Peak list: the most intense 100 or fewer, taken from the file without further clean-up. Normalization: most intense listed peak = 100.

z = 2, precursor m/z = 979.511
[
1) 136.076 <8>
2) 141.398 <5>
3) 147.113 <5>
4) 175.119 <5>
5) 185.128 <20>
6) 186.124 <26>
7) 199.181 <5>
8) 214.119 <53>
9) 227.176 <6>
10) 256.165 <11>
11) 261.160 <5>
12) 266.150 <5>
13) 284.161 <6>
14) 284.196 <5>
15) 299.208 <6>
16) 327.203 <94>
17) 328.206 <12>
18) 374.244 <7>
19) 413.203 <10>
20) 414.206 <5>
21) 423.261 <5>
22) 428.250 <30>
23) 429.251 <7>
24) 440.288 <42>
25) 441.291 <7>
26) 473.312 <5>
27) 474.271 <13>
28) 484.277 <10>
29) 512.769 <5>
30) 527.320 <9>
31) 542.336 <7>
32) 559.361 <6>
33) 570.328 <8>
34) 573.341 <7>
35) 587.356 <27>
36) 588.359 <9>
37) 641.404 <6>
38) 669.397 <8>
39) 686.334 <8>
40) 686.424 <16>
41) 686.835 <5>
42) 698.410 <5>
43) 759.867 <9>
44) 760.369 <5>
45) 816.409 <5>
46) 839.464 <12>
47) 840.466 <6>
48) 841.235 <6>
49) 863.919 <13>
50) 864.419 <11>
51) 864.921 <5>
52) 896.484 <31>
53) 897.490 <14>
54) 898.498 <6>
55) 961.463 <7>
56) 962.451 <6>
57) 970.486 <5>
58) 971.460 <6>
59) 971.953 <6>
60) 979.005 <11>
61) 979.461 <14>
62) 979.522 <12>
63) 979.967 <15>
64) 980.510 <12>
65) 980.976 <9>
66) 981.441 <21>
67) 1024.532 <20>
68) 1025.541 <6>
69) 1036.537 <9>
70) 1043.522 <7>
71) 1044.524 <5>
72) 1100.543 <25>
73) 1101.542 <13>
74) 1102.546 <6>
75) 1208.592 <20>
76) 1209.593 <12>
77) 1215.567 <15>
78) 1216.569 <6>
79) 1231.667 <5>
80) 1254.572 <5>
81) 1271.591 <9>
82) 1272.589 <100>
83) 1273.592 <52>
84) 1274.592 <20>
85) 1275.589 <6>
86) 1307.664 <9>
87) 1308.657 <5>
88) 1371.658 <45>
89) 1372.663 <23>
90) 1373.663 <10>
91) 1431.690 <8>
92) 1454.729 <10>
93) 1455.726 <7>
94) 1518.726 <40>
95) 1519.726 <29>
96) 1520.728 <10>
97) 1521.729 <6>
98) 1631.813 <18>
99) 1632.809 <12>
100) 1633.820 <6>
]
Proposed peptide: NVILFVGDGM[Oxidation]GPNTVTAAR[Label:13C(6)15N(4)]
Confidence in the match: 99%
Mods: oxidation on M10 and a heavy SILAC label on R19
Chemical formula: C78[13C]6H138N20[15N]4O27S
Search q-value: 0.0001
Measured neutral mass: 1957.007 Da
Ion assignments:
ion	m/z
y13	1272.589
b3	327.203
b2	214.119
y13 iso1	1273.592
y14	1371.658
b4	440.288
y15	1518.726
y9	896.484
y4	428.250
y15 iso1	1519.726
b5	587.356
a2	186.124
y11	1100.543
y14 iso1	1372.663
y1	185.128
y13-CH4SO	1208.592
y13 iso2	1274.592
b16	1631.813
b6	686.424
y12	1215.567
y9 iso1	897.490
y11 iso1	1101.542
y8	839.464
y13-CH4SO iso1	1209.593
y10-CH4SO	979.522
b16 iso1	1632.809
b3 iso1	328.206
y2	256.165
y15 iso2	1520.728
y14 iso2	1373.663
y15-CH4SO	1454.729
b5 iso1	588.359
y14-CH4SO	1307.664
y15^2+	759.867
y11-CH4SO	1036.537
y5	527.320
b5-NH3	570.328
b6-NH3	669.397
y14^2+	686.334
b14	1431.690
y10	1043.522
y15-CH4SO iso1	1455.726
y4 iso1	429.251
b4 iso1	441.291
ILF internal	374.244
IL internal	227.176
a3	299.208
y12 iso1	1216.569
y11 iso2	1102.546
y15 iso3	1521.729
y8 iso1	840.466
y9 iso2	898.498
a5	559.361
y13 iso3	1275.589
b16 iso2	1633.820
b4-NH3	423.261
y13-H2O	1254.572
VILF internal	473.312
LF internal	261.160
y14-CH4SO iso1	1308.657
y16^2+	816.409
IL-CO internal	199.181
y10 iso1	1044.524
y15^2+ iso1	760.369
y14^2+ iso1	686.835

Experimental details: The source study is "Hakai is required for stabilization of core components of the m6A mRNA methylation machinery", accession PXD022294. The sample under study is from Drosophila melanogaster. Conditions of this sample: strain: S2R+; material: cells; silac mix: Hakai knockdown (heavy) vs lacZ control knockdown (light), forward. Protease: trypsin. Setup: Q Exactive Plus, HCD.